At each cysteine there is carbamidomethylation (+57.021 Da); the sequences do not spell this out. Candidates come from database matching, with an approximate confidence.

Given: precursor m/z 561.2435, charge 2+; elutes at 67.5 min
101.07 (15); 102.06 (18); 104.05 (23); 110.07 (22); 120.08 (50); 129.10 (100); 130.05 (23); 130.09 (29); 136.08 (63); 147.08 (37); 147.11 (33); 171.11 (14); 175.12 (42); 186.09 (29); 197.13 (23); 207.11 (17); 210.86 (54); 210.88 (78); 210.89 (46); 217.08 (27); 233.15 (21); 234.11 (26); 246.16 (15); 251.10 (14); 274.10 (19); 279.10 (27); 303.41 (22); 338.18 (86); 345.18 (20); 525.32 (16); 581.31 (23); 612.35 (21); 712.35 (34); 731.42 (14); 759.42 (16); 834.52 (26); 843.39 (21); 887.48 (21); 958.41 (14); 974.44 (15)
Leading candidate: YDMMKDYR
Conf.: confident
Modifications: none; Matched intensity: 29%; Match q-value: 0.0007; From protein: Large ribosomal subunit protein bL19m (mRpL19, Q9VHN6); Location: 257-264; Protein's organism: Drosophila melanogaster; Precursor neutral mass: 1120.472 Da; Order not shown by the fragments: K5-D6
Fragment ions: y1+ = 175.12 | y2+ = 338.18 | y4+ = 581.31 | y5+ = 712.35 | y6+ = 843.39 | y7+ = 958.41 | b2+ = 279.10 | a2+ = 251.10 | imm. M = 104.05 | imm. Y = 136.08

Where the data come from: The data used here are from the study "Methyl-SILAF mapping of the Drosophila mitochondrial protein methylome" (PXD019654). The sample comes from Drosophila melanogaster. The digest was prepared with trypsin. The data were collected using HCD fragmentation.